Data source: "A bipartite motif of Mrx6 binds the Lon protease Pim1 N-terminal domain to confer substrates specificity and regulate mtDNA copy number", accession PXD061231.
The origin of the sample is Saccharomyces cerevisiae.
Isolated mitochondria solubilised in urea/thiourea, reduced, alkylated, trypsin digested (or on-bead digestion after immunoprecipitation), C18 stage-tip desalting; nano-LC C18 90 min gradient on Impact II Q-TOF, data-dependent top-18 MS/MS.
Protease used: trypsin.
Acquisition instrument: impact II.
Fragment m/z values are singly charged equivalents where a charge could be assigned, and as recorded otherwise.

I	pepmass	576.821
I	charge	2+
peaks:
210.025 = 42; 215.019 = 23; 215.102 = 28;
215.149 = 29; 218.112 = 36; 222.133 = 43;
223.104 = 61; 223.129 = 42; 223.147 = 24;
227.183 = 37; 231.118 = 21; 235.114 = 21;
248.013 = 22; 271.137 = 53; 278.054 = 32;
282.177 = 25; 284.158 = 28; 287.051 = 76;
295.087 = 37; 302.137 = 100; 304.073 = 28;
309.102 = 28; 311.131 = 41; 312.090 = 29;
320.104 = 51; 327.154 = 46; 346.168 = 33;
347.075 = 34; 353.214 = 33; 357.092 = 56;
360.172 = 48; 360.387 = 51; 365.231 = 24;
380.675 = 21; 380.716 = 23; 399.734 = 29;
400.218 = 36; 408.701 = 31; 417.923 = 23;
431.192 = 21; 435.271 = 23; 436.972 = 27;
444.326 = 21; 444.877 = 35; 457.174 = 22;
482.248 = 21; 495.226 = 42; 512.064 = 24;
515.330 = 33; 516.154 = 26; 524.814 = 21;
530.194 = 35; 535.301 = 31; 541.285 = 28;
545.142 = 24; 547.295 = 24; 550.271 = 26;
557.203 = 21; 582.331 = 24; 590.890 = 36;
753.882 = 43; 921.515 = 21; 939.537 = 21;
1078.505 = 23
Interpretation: DVSYIMAILK
ID confidence: 0.90
Elemental formula: C53H89N11O15S
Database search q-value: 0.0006
From protein: Membrane-anchored lipid-binding protein LAM4 (LAM4, P38800)
Position in protein: 782-791
Organism: Saccharomyces cerevisiae
Interpreted peaks:
y4+ 444.326
b2+ +DV 215.102
b3+ +S 302.137
y8-NH3+ 921.515